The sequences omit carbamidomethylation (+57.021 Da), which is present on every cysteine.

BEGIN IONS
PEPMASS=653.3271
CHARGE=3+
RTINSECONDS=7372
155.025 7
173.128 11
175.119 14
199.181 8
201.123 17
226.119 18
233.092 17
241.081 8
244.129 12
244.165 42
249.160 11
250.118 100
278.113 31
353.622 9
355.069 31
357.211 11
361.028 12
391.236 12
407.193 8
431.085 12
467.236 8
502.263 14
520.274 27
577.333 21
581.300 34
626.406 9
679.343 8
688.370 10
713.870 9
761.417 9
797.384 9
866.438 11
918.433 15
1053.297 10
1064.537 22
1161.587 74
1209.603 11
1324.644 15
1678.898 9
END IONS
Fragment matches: y2 +PK = 244.165, y3 +F = 391.236, y5 +SV = 577.333, y9 = 1064.537, y10 +P = 1161.587, y10++ = 581.300, y11 +Y = 1324.644, b2 +NY = 278.113, b6 = 797.384, y6-H2O = 688.370, a2 = 250.118, int. DK = 244.129, int. IDK = 357.211, int. DKY = 407.193, int. YIDK = 520.274
Proposed sequence: NYIDKYPPNFESVFPK
Match confidence: good, 90%
Elemental formula: C94H132N20O26; Bond coverage: 7 of 15; Species: Aquifex aeolicus; Observed mass: 1956.959 Da; Order not shown by the fragments: N1-Y2, I3-K5, P8-E11, S12-V13, P15-K16

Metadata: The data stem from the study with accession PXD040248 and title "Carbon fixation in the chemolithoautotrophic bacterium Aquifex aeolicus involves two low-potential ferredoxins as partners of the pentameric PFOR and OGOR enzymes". The sample was prepared from Aquifex aeolicus. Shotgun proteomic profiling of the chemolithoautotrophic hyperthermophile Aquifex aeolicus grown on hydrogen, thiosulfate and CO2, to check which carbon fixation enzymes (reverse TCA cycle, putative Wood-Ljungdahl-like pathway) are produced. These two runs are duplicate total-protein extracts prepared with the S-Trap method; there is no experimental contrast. Experimental condition: strain: VF5; material: cells; medium: SME mineral medium with H2/CO2 and thiosulfate; time: late exponential phase; extract: soluble fraction. Protein cleavage by trypsin. The spectra come from Q Exactive, and fragmentation was by HCD.